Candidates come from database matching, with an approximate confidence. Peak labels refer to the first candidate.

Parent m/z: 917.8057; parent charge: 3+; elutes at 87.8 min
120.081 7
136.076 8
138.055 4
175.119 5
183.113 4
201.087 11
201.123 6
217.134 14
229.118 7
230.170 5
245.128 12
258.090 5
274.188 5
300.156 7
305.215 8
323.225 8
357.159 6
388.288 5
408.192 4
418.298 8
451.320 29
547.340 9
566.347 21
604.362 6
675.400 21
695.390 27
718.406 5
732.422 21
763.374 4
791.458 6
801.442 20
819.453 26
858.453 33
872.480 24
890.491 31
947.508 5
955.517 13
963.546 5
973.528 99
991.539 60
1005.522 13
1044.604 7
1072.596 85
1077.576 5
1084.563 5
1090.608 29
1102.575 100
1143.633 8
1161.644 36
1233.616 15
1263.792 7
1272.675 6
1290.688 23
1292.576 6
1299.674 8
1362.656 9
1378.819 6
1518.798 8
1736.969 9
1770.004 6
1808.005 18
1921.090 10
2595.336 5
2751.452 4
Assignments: 451.320 y1 +K[+304.2071], 566.347 y2 +D, 695.390 y3 +E, 858.453 y4 +Y, 1005.522 y5 +F, 1102.575 y6 +P, 1233.616 y7 +M, 1362.656 y8 +E, 418.298 b1 +[+304.2071]-L, 547.340 b2 +E, 604.362 b3 +G, 675.400 b4 +A, 732.422 b5 +G, 819.453 b6 +S, 890.491 b7 +A, 991.539 b8 +T, 1090.608 b9 +V, 1161.644 b10 +A, 1290.688 b11 +E, 1518.798 b13 +VE, 1084.563 y6-18, 801.442 b6-18, 872.480 b7-18, 973.528 b8-18, 1072.596 b9-18, 1143.633 b10-18, 1272.675 b11-18, 791.458 a6, 963.546 a8, 183.113 internal TV-18, 201.087 internal AE, 201.123 internal TV, 217.134 internal PF-28, 229.118 internal EV, 245.128 internal PF, 300.156 internal VAE, 408.192 internal PFY, 120.081 immonium F, 136.076 immonium Y, 305.215 cleaved tag
Candidate sequences: {"[+304.2071]-LEGAGSATVAEVEMPFYEDK[+304.2071]": "very strong"}
Molecular formula: C110[13C]14H193N23[15N]4O40S
Theoretical neutral mass: 2750.3970 Da
Share of listed intensity explained: 84%
Bond coverage: 19 of 19
Organism: Rattus norvegicus
Residues whose order the peaks leave open: none

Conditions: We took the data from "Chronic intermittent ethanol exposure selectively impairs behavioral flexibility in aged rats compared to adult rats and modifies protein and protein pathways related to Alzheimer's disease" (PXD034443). The biological source of the sample is Rattus norvegicus. Experimental condition: material: hippocampus; time: aged (70 weeks old at start); tmt mix: ethanol gavage and water gavage rats; fraction: 20. Protein cleavage by trypsin. Mass spectrometer used: Q Exactive HF.